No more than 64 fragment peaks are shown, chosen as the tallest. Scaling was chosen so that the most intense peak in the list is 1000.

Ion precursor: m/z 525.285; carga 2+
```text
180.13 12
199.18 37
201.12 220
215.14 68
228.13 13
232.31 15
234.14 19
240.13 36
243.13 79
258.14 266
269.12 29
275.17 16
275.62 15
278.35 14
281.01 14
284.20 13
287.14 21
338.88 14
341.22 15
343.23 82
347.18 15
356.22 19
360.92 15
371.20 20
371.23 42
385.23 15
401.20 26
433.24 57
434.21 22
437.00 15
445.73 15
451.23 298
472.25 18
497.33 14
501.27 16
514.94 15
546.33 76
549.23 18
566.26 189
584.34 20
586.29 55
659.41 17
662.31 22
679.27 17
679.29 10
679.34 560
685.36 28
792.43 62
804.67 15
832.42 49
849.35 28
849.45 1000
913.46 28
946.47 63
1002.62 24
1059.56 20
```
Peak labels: y_3 = 451.23, y_4 = 566.26, y_5 = 679.34, y_6 = 792.43, y_7 = 849.45, b_2 = 201.12, b_3 = 258.14, b_4 = 371.23, y_2-NH3 = 287.14, y_3-NH3 = 434.21, y_4-NH3 = 549.23, y_5-NH3 = 662.31, y_7-NH3 = 832.42, b_3-H2O = 240.13, a_4 = 343.23, int LGI = 284.20
Best hit: SLGILDFER (99%)
Bonds covered: 5 of 8
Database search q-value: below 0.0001
Protein: Serine--tRNA ligase (serS, Q8KES6)
Protein positions: 150-158
Species: Chlorobaculum tepidum
Residues the ladder does not order: S1-L2, F7-R9
Another precursor seems to contribute: SAIELINFVNTHSK (3+), giving y_2 = 234.14, y_3 = 371.20, b_4 = 401.20, y_4 = 472.25, y_5 = 586.29, y_6 = 685.36, y_8 = 946.47, y_9 = 1059.56

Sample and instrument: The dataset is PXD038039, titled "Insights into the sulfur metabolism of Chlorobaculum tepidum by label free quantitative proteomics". This one is from Chlorobaculum tepidum TLS. Sample conditions: material: whole cell lysate; time: 20 hours post incubation. Enzyme: trypsin. Tandem mass spectra were obtained by HCD.